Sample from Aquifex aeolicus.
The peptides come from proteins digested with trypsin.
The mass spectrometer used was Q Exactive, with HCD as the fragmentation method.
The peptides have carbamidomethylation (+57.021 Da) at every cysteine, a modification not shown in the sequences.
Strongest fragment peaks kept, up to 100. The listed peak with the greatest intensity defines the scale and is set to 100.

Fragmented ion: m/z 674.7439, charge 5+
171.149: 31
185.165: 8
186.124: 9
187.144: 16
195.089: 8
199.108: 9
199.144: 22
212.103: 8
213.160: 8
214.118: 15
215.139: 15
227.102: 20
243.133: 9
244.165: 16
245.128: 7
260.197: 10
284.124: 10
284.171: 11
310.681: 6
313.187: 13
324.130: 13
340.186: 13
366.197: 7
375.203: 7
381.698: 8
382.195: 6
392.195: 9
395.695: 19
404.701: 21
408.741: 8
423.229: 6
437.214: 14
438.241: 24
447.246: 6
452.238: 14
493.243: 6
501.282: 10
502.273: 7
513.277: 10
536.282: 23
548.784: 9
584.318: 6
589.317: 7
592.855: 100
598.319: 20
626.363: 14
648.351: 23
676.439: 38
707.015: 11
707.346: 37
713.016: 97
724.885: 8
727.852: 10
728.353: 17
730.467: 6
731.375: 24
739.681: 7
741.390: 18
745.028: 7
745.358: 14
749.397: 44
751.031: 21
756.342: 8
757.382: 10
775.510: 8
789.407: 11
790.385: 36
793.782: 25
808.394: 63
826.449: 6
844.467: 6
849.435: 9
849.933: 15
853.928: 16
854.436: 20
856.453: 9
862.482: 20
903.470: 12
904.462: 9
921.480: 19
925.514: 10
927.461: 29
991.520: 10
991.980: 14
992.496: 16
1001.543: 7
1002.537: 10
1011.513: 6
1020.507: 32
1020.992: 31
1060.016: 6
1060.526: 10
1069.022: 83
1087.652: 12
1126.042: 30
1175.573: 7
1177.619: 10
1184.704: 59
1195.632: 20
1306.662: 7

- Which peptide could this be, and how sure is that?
  GHELVGNTIVVNPGEFEEGRYAFLDLTQHK - high, 99%

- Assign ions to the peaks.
  171.149: int. VV-CO, 185.165: int. LV-CO, 186.124: int. VN-CO, 187.144: int. TI-CO, 195.089: b2, 199.144: int. VV, 212.103: int. NP, 213.160: int. LV, 214.118: int. VN, 215.139: int. TI, 243.133: int. EL, 284.124: int. PGE, 284.171: y2, 313.187: int. VVN, 324.130: b3, 395.695: b8-H2O^2+, 404.701: b8^2+, 437.214: b4, 452.238: b9-H2O^2+, 513.277: y4, 536.282: b5, 626.363: y5, 707.346: b7, 713.016: y18^3+, 724.885: y12^2+, 741.390: y6, 751.031: y19^3+, 789.407: y13^2+, 790.385: b22^3+, 808.394: b8, 853.928: y14^2+, 854.436: y14^2+ 13C, 903.470: b9-H2O, 921.480: b9, 927.461: y15^2+, 991.980: y16^2+, 1001.543: y8, 1002.537: b10-H2O, 1060.016: y18-H2O^2+, 1060.526: y18-H2O^2+ 13C, 1069.022: y18^2+, 1126.042: y19^2+, 1175.573: y20^2+
Probable second peptide in the scan: AGKPFFTIEPEIVDKDGNKVPPNTVGFLVIK [z=5] - 260.197: y2, 501.282: b5, 648.351: b6, 676.439: y6, 749.397: b7, 775.510: y7, 862.482: b8, 991.520: b9, 1087.652: y10, 1184.704: y11